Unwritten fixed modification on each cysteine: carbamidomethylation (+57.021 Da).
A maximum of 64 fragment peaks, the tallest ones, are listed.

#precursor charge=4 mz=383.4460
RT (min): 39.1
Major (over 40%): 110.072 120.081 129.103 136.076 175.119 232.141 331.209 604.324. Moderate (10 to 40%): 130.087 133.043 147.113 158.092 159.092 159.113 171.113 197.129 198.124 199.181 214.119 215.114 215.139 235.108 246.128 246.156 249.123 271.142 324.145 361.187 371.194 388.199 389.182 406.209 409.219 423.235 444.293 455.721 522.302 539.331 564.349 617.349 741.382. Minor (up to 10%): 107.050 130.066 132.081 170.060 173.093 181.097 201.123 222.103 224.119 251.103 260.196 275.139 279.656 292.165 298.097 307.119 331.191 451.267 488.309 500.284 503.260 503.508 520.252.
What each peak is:
175.119  y1 +R
232.141  y2 +G
331.209  y3 +V
444.293  y4 +I
604.324  y5 +C
741.382  y6 +H
371.194  y6 2+
292.165  b2 +KY
406.209  b3 +N
503.260  b4 +P
158.092  y1-NH3
215.114  y2-NH3
275.139  b2-NH3
388.199  b3-H2O
389.182  b3-NH3
298.097  internal HC
324.145  internal WH
110.072  imm H
133.043  imm C(cam)
136.076  imm Y
159.092  imm W
Hits: {"KYNPTWHCIVGR": 0.99}
Modifications: only the fixed ones
Chemical formula: C69H103N21O17S
Error: -0.8 ppm
Intensity explained: 50%
Bonds covered: 9 of 11
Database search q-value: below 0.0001
Stretches of unproven order: K1-Y2, T5-W6

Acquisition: Material from Dicentrarchus labrax was analysed. Digested with trypsin. Measurements were performed with Q Exactive as the instrument.